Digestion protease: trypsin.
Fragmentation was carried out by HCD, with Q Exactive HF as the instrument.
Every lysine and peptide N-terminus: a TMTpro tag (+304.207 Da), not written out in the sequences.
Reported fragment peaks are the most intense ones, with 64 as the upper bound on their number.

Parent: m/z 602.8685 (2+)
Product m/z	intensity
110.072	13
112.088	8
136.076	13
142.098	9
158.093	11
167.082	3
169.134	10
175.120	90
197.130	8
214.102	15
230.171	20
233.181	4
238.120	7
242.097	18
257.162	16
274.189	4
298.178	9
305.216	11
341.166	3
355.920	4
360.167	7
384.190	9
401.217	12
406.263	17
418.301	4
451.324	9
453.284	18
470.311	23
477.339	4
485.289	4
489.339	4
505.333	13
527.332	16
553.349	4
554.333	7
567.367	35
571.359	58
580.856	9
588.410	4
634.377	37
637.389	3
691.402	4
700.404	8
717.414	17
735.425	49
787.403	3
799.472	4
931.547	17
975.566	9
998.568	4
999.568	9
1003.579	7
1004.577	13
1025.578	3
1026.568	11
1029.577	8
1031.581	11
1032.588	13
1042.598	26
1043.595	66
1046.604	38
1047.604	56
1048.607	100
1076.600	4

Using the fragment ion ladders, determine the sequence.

The precursor at m/z 602.8685, charge 2+, has a neutral mass of 1203.722 Da.

Reading the y ions from the C-terminus, with water plus a proton (19.018) as the start:
y1 175.120: +156.102 = R
y2 274.189: +99.069 = V
y4 470.311: +196.122 = possibly P + V
y5 571.359: +101.048 = T
y6 700.404: +129.045 = E
y7 799.472: +99.068 = V
The whole peptide (MH+) lies 405.26 above the last y ion, matching T with the terminal +304.21

b series, reading in from the N-terminus, initial value a proton (1.007):
b1 406.263: +405.256 = T with the terminal +304.21
b2 505.333: +99.070 = V
b3 634.377: +129.044 = E
b4 735.425: +101.048 = T
b6 931.547: +196.122 = possibly P + V
Final b -> MH+ less water: 255.17 = possibly R + V

The steps fix TVET[gap 196.122]VR, where a mass stands for residues that they leave open.

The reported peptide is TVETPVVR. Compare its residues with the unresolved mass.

PV weighs 196.121, for the gap of 196.122.
Calculated mass 1203.715 Da; observed 1203.722 Da.

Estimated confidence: very strong, 99%
Annotated peaks:
175.12: y1+
274.19: y2+
470.31: y4+
571.36: y5+
700.40: y6+
799.47: y7+
406.26: b1+
505.33: b2+
634.38: b3+
735.43: b4+
931.55: b6+
158.09: y1-NH3+
257.16: y2-NH3+
453.28: y4-NH3+
553.35: y5-H2O+
554.33: y5-NH3+
717.41: b4-H2O+
477.34: a2+
298.18: TPV internal
112.09: immonium R-NH3
305.22: intact tag